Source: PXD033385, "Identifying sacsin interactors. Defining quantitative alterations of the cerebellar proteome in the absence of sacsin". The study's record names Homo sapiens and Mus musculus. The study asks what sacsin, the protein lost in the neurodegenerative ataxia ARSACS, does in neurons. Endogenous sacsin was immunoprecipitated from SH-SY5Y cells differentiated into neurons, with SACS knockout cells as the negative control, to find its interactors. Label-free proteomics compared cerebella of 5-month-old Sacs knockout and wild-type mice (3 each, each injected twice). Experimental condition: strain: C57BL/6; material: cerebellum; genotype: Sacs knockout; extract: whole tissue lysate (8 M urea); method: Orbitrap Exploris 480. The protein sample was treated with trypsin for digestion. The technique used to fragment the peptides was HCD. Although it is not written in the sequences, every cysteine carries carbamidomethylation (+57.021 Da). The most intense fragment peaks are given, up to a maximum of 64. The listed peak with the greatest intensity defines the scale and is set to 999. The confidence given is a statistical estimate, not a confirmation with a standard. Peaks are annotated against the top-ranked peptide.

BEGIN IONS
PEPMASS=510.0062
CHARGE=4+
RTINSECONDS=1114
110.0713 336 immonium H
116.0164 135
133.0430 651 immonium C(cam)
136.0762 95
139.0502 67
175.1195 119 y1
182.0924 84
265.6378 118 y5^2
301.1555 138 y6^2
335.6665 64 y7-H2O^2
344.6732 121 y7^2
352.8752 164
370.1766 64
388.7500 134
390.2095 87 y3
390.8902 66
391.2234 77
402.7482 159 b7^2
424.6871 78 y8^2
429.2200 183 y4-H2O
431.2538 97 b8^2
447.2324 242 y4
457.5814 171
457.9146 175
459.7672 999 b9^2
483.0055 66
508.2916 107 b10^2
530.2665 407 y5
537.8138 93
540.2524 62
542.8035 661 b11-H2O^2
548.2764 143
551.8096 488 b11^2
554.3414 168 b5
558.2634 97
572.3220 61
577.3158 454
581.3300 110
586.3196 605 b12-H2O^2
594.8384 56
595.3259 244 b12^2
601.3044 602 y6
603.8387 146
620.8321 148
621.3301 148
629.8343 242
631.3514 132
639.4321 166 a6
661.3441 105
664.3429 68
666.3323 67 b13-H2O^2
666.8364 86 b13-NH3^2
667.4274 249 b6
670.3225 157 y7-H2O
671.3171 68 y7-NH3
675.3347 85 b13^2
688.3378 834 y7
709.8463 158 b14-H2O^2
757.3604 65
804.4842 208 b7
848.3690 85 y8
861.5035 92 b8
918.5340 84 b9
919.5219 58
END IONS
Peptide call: RVLGQLHGGPSSCSAT[Dehydrated]GTNR
Probability: 85%
PTMs: dehydration on T16
Precursor error: -0.6 ppm
Intensity explained: 72%
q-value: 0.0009
From protein: Protease 1 (P15636)
Location: 409-428
Precursor neutral mass: 2035.996 Da
Order not shown by the fragments: R1-Q5, T18-N19